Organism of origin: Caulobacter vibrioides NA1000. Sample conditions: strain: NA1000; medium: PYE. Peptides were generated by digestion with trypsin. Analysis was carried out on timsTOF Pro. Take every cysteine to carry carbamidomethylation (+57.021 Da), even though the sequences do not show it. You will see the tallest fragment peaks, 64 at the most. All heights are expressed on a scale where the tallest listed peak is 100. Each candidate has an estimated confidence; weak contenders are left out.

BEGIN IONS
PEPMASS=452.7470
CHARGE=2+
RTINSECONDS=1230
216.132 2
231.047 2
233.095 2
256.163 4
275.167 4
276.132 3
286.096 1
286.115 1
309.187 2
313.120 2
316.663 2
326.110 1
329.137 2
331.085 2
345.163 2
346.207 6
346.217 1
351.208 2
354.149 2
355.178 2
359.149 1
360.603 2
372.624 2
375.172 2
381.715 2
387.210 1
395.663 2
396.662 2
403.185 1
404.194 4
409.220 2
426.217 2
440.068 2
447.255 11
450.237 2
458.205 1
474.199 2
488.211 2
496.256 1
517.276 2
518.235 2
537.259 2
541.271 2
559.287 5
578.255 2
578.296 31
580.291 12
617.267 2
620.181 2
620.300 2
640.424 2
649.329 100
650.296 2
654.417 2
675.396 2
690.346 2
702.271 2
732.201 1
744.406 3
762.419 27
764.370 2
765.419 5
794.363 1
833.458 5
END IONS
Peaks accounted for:
* 233.095 = MT internal
* 256.163 = b3+
* 275.167 = y3+
* 309.187 = b4-H2O+
* 316.663 = y7-NH3++
* 346.207 = y4+
* 375.172 = AMTA internal
* 381.715 = y8++
* 447.255 = y5+
* 541.271 = b6-H2O+
* 559.287 = b6+
* 578.296 = y6+
* 649.329 = y7+
* 744.406 = y8-H2O+
* 762.419 = y8+
* 833.458 = y9+
Best hit: AAIAMTAGAK
Chance of being right: 0.99
Also possible: none close
Mods: none
Elemental formula: C38H69N11O12S
Mass error: -5.9 ppm
Share of listed intensity explained: 68%
Bond coverage: 7 of 9
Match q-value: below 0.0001
Taxon: Caulobacter vibrioides
Specificity: one end was not made by the enzyme
Order taken from the database: G8-K10